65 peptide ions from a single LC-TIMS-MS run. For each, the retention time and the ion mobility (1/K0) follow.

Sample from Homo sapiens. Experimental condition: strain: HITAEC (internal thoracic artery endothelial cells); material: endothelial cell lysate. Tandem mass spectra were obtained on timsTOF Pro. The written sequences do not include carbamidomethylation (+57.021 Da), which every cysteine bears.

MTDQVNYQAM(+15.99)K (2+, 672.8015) RT 10.0 min; 1/K0 = 0.953
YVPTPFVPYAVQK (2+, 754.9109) RT 28.5 min; 1/K0 = 1.022
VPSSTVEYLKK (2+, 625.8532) RT 12.4 min; 1/K0 = 0.969
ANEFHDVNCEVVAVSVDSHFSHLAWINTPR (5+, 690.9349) RT 33.8 min; 1/K0 = 0.928
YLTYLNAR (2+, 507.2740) RT 17.8 min; 1/K0 = 0.858
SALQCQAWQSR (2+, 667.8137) RT 14.2 min; 1/K0 = 0.948
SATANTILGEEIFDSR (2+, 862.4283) RT 30.7 min; 1/K0 = 1.089
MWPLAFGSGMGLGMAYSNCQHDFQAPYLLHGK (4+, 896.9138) RT 39.6 min; 1/K0 = 1.090
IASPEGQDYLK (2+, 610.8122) RT 15.3 min; 1/K0 = 0.921
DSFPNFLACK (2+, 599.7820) RT 28.3 min; 1/K0 = 0.899
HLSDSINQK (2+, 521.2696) RT 7.0 min; 1/K0 = 0.869
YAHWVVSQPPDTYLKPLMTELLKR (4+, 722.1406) RT 38.5 min; 1/K0 = 0.958
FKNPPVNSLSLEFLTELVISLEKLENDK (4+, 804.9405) RT 47.1 min; 1/K0 = 1.026
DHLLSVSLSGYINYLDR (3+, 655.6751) RT 37.2 min; 1/K0 = 0.865
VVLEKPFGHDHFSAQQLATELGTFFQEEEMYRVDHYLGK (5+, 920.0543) RT 41.8 min; 1/K0 = 1.098
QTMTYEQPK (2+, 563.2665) RT 9.2 min; 1/K0 = 0.898
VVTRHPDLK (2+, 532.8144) RT 6.6 min; 1/K0 = 0.888
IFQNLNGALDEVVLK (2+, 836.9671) RT 34.3 min; 1/K0 = 1.095
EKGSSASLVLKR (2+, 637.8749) RT 8.9 min; 1/K0 = 0.950
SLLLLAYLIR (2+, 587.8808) RT 45.8 min; 1/K0 = 0.952
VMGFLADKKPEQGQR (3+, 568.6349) RT 13.4 min; 1/K0 = 0.864
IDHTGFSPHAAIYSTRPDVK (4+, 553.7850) RT 16.1 min; 1/K0 = 0.886
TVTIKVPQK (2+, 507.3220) RT 11.7 min; 1/K0 = 0.890
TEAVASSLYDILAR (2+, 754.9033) RT 35.0 min; 1/K0 = 1.044
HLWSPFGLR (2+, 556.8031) RT 26.6 min; 1/K0 = 0.897
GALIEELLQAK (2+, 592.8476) RT 34.4 min; 1/K0 = 0.937
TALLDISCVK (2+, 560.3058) RT 23.7 min; 1/K0 = 0.890
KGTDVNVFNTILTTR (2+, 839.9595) RT 29.2 min; 1/K0 = 1.092
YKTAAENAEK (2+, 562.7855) RT 5.7 min; 1/K0 = 0.860
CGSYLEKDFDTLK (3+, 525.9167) RT 21.4 min; 1/K0 = 0.860
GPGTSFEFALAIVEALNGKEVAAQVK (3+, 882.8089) RT 46.8 min; 1/K0 = 1.145
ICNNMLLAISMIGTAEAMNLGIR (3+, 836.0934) RT 47.1 min; 1/K0 = 1.123
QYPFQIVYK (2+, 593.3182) RT 26.6 min; 1/K0 = 0.925
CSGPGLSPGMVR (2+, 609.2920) RT 15.6 min; 1/K0 = 0.907
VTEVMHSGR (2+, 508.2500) RT 6.6 min; 1/K0 = 0.856
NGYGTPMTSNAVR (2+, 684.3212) RT 12.9 min; 1/K0 = 0.957
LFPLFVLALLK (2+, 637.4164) RT 47.3 min; 1/K0 = 0.997
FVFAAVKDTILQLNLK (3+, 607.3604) RT 38.4 min; 1/K0 = 0.898
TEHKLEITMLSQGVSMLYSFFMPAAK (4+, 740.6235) RT 46.9 min; 1/K0 = 0.987
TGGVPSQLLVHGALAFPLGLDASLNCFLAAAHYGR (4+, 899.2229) RT 46.7 min; 1/K0 = 1.140
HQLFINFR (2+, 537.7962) RT 21.5 min; 1/K0 = 0.887
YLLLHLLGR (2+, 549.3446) RT 31.5 min; 1/K0 = 0.906
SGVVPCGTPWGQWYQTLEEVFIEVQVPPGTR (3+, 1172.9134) RT 47.3 min; 1/K0 = 1.201
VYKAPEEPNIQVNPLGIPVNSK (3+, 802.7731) RT 27.7 min; 1/K0 = 0.998
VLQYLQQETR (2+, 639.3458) RT 17.1 min; 1/K0 = 0.947
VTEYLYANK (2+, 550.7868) RT 13.7 min; 1/K0 = 0.881
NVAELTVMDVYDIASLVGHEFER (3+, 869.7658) RT 47.2 min; 1/K0 = 1.096
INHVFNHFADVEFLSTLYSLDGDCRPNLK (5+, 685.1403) RT 37.8 min; 1/K0 = 0.926
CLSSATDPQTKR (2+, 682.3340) RT 7.0 min; 1/K0 = 1.003
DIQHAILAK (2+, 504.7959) RT 15.1 min; 1/K0 = 0.857
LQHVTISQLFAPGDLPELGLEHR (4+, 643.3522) RT 36.2 min; 1/K0 = 0.919
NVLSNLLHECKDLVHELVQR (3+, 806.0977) RT 38.2 min; 1/K0 = 1.049
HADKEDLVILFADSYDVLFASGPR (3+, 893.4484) RT 46.0 min; 1/K0 = 1.025
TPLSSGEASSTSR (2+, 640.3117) RT 12.4 min; 1/K0 = 0.949
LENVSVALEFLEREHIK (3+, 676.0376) RT 34.2 min; 1/K0 = 0.935
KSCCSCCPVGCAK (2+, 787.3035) RT 6.5 min; 1/K0 = 0.995
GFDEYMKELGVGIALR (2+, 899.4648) RT 37.0 min; 1/K0 = 1.147
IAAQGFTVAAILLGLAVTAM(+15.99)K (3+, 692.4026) RT 47.4 min; 1/K0 = 1.002
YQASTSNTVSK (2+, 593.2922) RT 6.7 min; 1/K0 = 0.907
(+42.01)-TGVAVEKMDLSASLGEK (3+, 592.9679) RT 17.6 min; 1/K0 = 0.878
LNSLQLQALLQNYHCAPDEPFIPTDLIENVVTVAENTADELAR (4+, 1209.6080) RT 47.4 min; 1/K0 = 1.175
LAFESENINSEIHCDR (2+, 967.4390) RT 20.4 min; 1/K0 = 1.149
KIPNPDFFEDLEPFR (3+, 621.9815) RT 36.1 min; 1/K0 = 0.866
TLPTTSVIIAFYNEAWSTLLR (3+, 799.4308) RT 47.3 min; 1/K0 = 1.056
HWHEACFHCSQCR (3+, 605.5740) RT 8.2 min; 1/K0 = 0.866